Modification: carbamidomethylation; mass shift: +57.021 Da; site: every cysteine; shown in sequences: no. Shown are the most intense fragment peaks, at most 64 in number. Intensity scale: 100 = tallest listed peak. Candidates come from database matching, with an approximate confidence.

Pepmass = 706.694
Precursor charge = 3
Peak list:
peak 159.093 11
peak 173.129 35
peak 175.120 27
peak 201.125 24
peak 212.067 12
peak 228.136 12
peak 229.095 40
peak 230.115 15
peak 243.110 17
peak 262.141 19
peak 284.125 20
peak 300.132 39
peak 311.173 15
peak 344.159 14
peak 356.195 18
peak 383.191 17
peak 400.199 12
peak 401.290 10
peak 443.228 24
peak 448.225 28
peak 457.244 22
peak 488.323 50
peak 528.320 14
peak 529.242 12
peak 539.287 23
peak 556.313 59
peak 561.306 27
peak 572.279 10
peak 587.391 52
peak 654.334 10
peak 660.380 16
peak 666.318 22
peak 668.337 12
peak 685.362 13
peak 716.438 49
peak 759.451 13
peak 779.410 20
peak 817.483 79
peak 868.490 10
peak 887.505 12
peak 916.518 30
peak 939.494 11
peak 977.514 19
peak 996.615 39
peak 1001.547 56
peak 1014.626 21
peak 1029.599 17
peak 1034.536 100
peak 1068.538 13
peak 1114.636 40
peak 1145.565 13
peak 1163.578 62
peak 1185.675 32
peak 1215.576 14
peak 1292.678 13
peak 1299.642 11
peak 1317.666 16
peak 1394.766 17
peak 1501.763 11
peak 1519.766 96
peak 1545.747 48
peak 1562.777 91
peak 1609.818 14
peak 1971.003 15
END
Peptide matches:
#1 VTQNLPMK[Carbamyl]EGCTEVSLLR | 0.90
Mods: carbamylation on K8
Monoisotopic mass: 2117.0609 Da
Share of listed intensity explained: 52%
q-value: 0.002
Source protein: Heterogeneous nuclear ribonucleoprotein U-like protein 2 (HNRNPUL2, Q1KMD3)
Residues: 298-315
Species: Homo sapiens
Peaks accounted for:
1034.536 y9
1562.777 y13
817.483 y7
1163.578 y10
556.313 b5
587.391 y5
488.323 y4
716.438 y6
1545.747 y13-NH3
173.129 a2
175.120 y1
201.125 b2
443.228 b4
539.287 b5-NH3
457.244 internal-TQNL
977.514 y8
356.195 internal-QNL
243.110 internal-QN
1317.666 y11-NH3
311.173 b3-H2O
230.115 internal-TQ
528.320 a5
344.159 internal-TQN
1145.565 y10-H2O
228.136 internal-NL
401.290 y3

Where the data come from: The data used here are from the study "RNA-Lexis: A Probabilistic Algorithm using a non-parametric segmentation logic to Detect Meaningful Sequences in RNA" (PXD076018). Organism of origin: Homo sapiens. The peptides come from proteins digested with trypsin. Instrument used: Orbitrap Exploris 480. Multiply charged fragments may be listed at their singly charged m/z, since the data were charge-deconvoluted.